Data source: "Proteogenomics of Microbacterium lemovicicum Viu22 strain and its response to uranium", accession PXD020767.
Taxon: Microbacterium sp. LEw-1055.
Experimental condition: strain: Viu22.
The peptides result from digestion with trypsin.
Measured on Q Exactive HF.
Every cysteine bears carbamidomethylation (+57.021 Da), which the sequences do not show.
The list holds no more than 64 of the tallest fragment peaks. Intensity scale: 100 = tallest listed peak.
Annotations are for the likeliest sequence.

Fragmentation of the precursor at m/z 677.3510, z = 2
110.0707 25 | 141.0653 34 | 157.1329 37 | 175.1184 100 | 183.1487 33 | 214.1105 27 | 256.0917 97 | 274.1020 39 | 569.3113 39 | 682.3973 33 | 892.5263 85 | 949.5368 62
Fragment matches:
m/z 110.0707: immonium H
m/z 141.0653: b2-H2O
m/z 175.1184: y1
m/z 256.0917: b3-H2O
m/z 274.1020: b3
m/z 569.3113: y5
m/z 682.3973: y6
m/z 892.5263: y8
Ranked matches:
1. GTDMGPLITGVHR: high, 90%
Mods: none
Theoretical neutral mass: 1352.6871 Da
Backbone bonds with an ion: 5 of 12
Precursor neutral mass: 1352.687 Da
Order taken from the database: G1-D3, M4-G5, P6-L7, T9-H12